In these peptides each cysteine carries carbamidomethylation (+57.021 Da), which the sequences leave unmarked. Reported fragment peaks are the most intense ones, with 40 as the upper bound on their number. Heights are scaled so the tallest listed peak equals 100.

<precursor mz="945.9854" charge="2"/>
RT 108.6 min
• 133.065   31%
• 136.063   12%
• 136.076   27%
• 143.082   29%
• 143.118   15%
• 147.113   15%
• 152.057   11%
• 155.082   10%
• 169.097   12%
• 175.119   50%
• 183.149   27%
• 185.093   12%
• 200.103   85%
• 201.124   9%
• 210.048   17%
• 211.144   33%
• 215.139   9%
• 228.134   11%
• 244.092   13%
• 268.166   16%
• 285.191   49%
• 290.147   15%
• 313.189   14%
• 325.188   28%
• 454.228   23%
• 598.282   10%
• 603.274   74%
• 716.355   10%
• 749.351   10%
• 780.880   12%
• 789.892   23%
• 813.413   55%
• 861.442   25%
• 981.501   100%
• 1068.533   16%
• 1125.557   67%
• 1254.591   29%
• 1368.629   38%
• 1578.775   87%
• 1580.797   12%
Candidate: AAGLPLNEGSPAPLPSEDR
P(correct): 0.99
Could also be: none
PTMs: none | Formula: C81H131N23O29 | Error: +4.2 ppm | Share of listed intensity explained: 82% | Source protein: Mitochondrial Ribosomal Protein, Large (mrpl-12, O18180) | Cleavage: one end was not made by the enzyme
Explained peaks:
• 133.065   31% ?
• 136.063   12% ?
• 136.076   27% ?
• 143.082   29% b2
• 143.118   15% ?
• 147.113   15% ?
• 152.057   11% ?
• 155.082   10% ?
• 169.097   12% internal PA
• 175.119   50% y1
• 183.149   27% internal LP-CO
• 185.093   12% internal SP
• 200.103   85% b3
• 201.124   9% ?
• 210.048   17% ?
• 211.144   33% internal LP
• 215.139   9% ?
• 228.134   11% internal LN
• 244.092   13% internal NE
• 268.166   16% internal GLP
• 285.191   49% a4
• 290.147   15% y2
• 313.189   14% b4
• 325.188   28% internal PLN
• 454.228   23% internal PLNE
• 598.282   10% internal PLNEGS
• 603.274   74% y5
• 716.355   10% y6
• 749.351   10% ?
• 780.880   12% y15-H2O 2+
• 789.892   23% y15 2+
• 813.413   55% y7
• 861.442   25% ?
• 981.501   100% y9
• 1068.533   16% y10
• 1125.557   67% y11
• 1254.591   29% y12
• 1368.629   38% y13
• 1578.775   87% y15
• 1580.797   12% ?

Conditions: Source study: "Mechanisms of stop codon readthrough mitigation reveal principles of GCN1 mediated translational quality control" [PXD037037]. Species listed for the study: Caenorhabditis elegans and Homo sapiens. Digest: trypsin. How were the spectra acquired? On Q Exactive HF, using HCD.